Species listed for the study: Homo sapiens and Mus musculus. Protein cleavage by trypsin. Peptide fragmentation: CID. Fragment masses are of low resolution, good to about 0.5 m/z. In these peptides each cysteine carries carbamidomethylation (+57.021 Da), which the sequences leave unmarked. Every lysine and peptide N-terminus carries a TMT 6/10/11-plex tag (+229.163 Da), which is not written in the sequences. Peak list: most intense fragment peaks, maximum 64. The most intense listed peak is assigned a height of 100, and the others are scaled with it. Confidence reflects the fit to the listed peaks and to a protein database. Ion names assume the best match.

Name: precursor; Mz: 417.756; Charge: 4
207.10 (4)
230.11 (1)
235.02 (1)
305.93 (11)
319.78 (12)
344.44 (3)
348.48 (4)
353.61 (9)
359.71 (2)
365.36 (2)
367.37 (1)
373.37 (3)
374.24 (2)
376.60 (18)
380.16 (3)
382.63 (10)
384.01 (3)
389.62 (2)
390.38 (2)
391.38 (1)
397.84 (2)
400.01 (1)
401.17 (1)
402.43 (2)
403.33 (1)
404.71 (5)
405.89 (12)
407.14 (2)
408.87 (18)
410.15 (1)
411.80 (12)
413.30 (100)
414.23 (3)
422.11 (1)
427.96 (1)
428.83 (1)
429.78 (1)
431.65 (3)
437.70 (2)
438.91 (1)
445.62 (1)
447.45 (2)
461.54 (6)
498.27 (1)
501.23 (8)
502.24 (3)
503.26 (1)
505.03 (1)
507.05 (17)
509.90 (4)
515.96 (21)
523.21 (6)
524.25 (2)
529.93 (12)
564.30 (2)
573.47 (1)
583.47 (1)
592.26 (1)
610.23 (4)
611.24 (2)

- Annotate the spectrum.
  {"y2": 523.21, "y3": 610.23, "y3++": 305.93, "y7++": 515.96, "y9+++": 408.87, "b3": 501.23, "b4++": 319.78, "b6++": 404.71, "b8++": 529.93, "b8+++": 353.61, "b9+++": 382.63, "precursor-H2O++++": 413.30, "b3 M+1": 502.24, "y2 M+1": 524.25, "y3 M+1": 611.24}

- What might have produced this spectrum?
  LTGHGLIHSFK
Estimated confidence: very high